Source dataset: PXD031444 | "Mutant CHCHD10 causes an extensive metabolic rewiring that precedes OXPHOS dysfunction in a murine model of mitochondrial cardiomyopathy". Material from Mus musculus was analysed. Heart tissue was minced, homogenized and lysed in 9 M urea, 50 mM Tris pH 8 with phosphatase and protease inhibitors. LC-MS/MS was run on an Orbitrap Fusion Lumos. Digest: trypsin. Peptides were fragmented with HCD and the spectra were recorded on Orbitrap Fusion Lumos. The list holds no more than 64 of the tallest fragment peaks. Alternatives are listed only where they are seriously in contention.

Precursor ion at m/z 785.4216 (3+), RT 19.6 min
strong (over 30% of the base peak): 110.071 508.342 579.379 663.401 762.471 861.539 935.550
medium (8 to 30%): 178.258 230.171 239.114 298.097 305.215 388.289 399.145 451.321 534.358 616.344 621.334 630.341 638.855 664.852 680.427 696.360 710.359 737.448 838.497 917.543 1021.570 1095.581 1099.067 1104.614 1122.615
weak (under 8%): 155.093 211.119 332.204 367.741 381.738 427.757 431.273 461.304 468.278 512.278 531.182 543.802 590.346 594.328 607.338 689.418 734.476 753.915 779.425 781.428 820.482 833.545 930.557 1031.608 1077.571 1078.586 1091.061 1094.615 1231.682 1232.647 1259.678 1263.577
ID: TK[+304.2071]EVVC[+57.0215]THC[+57.0215]PTGTAGK[+304.2071] (confidence 0.95)
Modified residues: a TMTpro tag on K2, carbamidomethylation on C6, carbamidomethylation on C9 and a TMTpro tag on K16; Formula: C87[13C]14H170N24[15N]4O31S2; Precursor mass error: +2.1 ppm; Bonds covered: 14 of 15; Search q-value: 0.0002; Protein: Laminin subunit gamma-1 (Lamc1, P02468); Order not shown by the fragments: T1-K2
Identified fragments: 451.321 y1 | 508.342 y2 | 579.379 y3 | 680.427 y4 | 737.448 y5 | 838.497 y6 | 935.550 y7 | 468.278 y7 2+ | 1095.581 y8 | 1232.647 y9 | 534.358 b2 | 663.401 b3 | 332.204 b3 2+ | 762.471 b4 | 381.738 b4 2+ | 861.539 b5 | 431.273 b5 2+ | 1021.570 b6 | 1122.615 b7 | 1259.678 b8 | 630.341 b8 2+ | 710.359 b9 2+ | 820.482 y6-H2O | 917.543 y7-H2O | 1077.571 y8-H2O | 1104.614 b7-H2O | 621.334 b8-H2O 2+ | 734.476 a4 | 833.545 a5 | 1094.615 a7 | 1231.682 a8 | 779.425 precursor-H2O 3+ | 211.119 int TH-CO | 239.114 int TH | 298.097 int HC[+57.0215] | 399.145 int C[+57.0215]TH | 110.071 imm. H | 305.215 intact tag